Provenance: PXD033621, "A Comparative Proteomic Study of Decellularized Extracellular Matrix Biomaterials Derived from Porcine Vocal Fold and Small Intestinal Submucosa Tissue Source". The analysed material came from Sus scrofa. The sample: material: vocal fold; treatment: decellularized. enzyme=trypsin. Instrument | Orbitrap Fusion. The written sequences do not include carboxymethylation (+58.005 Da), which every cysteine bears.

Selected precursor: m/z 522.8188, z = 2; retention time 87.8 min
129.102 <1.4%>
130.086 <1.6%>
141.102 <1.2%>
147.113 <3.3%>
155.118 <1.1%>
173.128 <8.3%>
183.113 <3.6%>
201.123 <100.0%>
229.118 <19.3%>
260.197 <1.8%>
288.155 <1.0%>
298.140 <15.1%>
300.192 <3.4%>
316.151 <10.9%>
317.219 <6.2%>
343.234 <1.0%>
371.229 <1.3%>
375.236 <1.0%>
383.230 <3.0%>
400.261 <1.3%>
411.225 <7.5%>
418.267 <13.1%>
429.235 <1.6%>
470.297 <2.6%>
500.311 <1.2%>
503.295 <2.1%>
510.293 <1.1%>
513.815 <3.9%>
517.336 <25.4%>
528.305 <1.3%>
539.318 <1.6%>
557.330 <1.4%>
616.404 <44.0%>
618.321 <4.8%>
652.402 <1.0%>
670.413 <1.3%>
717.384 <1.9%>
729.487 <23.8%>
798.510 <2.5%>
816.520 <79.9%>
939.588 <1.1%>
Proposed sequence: DLSLVVTGLK (99%)
Molecular formula: C47H85N11O15
Precursor mass error: +0.4 ppm
Measured neutral mass: 1043.623 Da
Residues the ladder does not order: D1-L2
Marked peaks: {"y1": 147.113, "y2": 260.197, "y3": 317.219, "y4": 418.267, "y5": 517.336, "y6": 616.404, "y7": 729.487, "y8": 816.520, "b2": 229.118, "b3": 316.151, "b4": 429.235, "b5": 528.305, "y1-H2O": 129.102, "y1-NH3": 130.086, "y3-NH3": 300.192, "y5-NH3": 500.311, "y8-H2O": 798.510, "b3-H2O": 298.140, "b4-H2O": 411.225, "b5-H2O": 510.293, "a2": 201.123, "a3": 288.155, "precursor-H2O²⁺": 513.815, "int VTGL": 371.229}